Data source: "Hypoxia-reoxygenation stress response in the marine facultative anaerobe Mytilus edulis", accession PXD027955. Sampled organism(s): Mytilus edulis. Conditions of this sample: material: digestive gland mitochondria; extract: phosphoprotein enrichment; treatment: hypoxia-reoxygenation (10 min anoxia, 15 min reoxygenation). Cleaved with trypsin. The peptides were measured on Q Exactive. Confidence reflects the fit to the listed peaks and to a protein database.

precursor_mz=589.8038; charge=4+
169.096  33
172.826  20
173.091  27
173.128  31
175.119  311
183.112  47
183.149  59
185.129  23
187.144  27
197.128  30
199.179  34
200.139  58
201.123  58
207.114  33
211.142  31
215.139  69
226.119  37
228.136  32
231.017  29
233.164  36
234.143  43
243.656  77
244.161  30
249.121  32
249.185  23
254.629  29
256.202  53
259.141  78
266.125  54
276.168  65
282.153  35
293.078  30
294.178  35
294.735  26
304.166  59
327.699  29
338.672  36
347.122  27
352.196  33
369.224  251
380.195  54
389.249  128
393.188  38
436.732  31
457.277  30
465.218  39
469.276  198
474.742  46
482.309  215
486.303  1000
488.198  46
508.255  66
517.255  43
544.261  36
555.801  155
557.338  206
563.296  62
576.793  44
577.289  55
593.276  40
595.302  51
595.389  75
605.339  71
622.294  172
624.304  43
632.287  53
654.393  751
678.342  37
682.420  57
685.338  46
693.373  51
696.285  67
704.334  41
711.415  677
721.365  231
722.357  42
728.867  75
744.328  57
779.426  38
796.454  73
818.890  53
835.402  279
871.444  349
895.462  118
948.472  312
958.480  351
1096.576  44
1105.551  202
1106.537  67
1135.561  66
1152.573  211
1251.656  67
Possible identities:
- LEHQNVNLFGVFSC[Carbamidomethyl]GPAPLTR [very high, 99%]
Modifications: carbamidomethylation on C14
Elemental formula: C105H162N30O30S
Calculated mass: 2355.1794 Da
Mass error: +2.8 ppm
Cleavages seen: 17 of 20
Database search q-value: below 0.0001
From protein: DUOX (MEDL_49121, A0A8S3TS27)
Species: Mytilus edulis
Precursor neutral mass: 2355.186 Da
Order not fixed by the main ion series: L1-H3, F9-G10
Peak labels: 175.12 [y1], 276.17 [y2], 389.25 [y3], 486.30 [y4], 243.66 [y4^2], 557.34 [y5], 654.39 [y6], 327.70 [y6^2], 711.42 [y7], 871.44 [y8], 958.48 [y9], 1105.55 [y10], 380.20 [b3], 508.26 [b4], 254.63 [b4^2], 622.29 [b5], 721.37 [b6], 835.40 [b7], 948.47 [b8], 474.74 [b8^2], 1152.57 [b10], 576.79 [b10^2], 1251.66 [b11], 259.14 [y2-17], 469.28 [y4-17], 544.26 [y10-18^2], 704.33 [b6-17], 1135.56 [b10-17], 215.14 [a2], 352.20 [a3], 169.10 [int. PA], 183.15 [int. PL-28], 200.14 [int. NL-28], 211.14 [int. PL], 226.12 [int. GPA], 228.14 [int. NL], 266.13 [int. HQ], 304.17 [int. FGV]